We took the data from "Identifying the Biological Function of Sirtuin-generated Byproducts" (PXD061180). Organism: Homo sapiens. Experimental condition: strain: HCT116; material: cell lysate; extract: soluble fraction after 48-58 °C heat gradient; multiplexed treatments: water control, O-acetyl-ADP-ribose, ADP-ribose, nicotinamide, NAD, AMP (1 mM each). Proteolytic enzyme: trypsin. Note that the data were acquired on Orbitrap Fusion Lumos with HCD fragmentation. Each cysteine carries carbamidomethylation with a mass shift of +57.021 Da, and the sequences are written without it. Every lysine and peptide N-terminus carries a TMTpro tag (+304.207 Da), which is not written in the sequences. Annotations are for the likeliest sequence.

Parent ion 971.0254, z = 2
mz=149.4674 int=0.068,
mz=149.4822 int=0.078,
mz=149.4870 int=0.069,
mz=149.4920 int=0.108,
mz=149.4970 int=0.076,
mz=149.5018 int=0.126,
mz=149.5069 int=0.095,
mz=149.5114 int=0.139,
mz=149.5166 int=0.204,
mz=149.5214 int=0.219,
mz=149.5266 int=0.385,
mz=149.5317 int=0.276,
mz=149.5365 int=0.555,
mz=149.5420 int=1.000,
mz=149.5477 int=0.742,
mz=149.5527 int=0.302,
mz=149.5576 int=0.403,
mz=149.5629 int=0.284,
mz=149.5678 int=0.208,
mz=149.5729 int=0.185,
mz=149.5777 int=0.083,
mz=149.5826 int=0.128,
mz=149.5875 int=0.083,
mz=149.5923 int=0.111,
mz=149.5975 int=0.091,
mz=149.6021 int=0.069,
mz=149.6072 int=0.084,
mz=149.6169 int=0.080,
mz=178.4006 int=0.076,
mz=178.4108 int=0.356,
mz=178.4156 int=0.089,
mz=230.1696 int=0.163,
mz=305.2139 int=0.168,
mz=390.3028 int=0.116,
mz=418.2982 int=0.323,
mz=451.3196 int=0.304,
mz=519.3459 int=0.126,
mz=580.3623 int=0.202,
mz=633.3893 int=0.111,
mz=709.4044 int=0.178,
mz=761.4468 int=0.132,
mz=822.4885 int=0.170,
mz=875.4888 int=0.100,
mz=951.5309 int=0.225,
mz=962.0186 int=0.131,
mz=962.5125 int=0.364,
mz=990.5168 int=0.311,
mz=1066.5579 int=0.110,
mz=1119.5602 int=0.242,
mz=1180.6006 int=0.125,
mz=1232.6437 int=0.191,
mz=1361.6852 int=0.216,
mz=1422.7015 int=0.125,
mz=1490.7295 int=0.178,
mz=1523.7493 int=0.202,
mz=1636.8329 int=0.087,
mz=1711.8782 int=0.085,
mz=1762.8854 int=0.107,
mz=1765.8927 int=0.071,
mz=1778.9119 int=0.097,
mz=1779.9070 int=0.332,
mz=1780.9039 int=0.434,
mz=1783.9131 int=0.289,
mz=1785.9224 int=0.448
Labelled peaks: y(1) +K 451.3196, y(2) +E 580.3623, y(3) +E 709.4044, y(4) +L 822.4885, y(5) +E 951.5309, y(6) +D 1066.5579, y(7) +N 1180.6006, y(9) +NQ 1422.7015, y(10) +T 1523.7493, b(1) +L 418.2982, b(2) +T 519.3459, b(3) +N 633.3893, b(4) +Q 761.4468, b(5) +N 875.4888, b(6) +D 990.5168, b(7) +E 1119.5602, b(8) +L 1232.6437, b(9) +E 1361.6852, b(10) +E 1490.7295, a(1) 390.3028, precursor-H2O^2 962.0186, precursor-NH3^2 962.5125, intact tag 305.2139
Leading candidate: LTNQNDELEEK - high, 99%
Elemental formula: C70[13C]14H139N17[15N]4O30
Theoretical neutral mass: 1940.0348 Da
Intensity explained: 33%
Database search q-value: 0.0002
From protein: TATA element modulatory factor (TMF1, P82094)
Position in protein: 1024-1034